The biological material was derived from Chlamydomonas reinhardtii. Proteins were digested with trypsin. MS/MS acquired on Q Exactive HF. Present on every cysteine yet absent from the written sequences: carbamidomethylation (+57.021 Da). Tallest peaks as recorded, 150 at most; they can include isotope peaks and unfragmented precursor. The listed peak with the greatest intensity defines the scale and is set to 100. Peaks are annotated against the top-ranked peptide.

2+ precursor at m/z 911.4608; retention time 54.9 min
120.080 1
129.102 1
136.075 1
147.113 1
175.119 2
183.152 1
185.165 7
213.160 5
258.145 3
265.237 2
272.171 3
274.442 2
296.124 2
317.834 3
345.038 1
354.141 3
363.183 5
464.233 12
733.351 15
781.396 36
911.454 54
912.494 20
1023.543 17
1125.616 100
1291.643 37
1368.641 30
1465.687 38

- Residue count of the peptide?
  The peptide has 17 residues.

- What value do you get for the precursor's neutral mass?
  1820.907 Da, calculated as (m/z − 1.00728) × 2.

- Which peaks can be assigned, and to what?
  147.113 (y(1)), 363.183 (y(3)), 464.233 (y(4)), 781.396 (y(7)), 1023.543 (y(9)), 1368.641 (y(12)), 1465.687 (y(13)), 733.351 (y(13)^2), 213.160 (b(2)), 129.102 (y(1)-18), 258.145 (y(2)-18), 185.165 (a(2)), 911.454 (precursor^2), 120.080 (immonium F)

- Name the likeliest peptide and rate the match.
  VIGSPSEEELGFITSEK (confidence 0.99)